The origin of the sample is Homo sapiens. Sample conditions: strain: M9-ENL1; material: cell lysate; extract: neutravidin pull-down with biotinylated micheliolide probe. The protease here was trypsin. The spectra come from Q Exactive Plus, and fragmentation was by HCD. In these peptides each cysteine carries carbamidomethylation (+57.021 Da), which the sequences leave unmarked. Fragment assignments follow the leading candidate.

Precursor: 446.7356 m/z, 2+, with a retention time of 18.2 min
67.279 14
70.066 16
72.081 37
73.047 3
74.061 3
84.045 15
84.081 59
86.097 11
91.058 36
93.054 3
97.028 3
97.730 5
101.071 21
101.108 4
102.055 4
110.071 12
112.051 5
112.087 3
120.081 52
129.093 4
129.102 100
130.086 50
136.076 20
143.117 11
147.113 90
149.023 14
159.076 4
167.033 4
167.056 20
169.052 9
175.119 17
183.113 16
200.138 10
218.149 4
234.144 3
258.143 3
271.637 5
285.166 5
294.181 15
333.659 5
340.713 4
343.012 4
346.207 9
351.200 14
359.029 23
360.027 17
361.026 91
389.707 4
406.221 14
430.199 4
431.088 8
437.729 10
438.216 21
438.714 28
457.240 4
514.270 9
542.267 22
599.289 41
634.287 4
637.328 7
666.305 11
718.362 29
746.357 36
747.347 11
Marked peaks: 147.113 y1 +K | 294.181 y2 +F | 351.200 y3 +G | 285.166 b2 +RQ | 542.267 b4 +QE | 271.637 b4(2+) | 599.289 b5 +G | 746.357 b6 +F | 129.102 y1-18 | 130.086 y1-17 | 514.270 a4 | 718.362 a6 | 437.729 p-18(2+) | 84.045 imm(E-18) | 84.081 imm(K-17) | 101.071 imm(Q) | 101.108 imm(K) | 102.055 imm(E) | 112.087 imm(R-17) | 120.081 imm(F)
Peptide candidates:
1. RQQEGFK | 0.95
Chemical formula: C38H61N13O12
Calculated monoisotopic mass: 891.4563 Da
Explained intensity: 51%
Cleavages seen: 4 of 6
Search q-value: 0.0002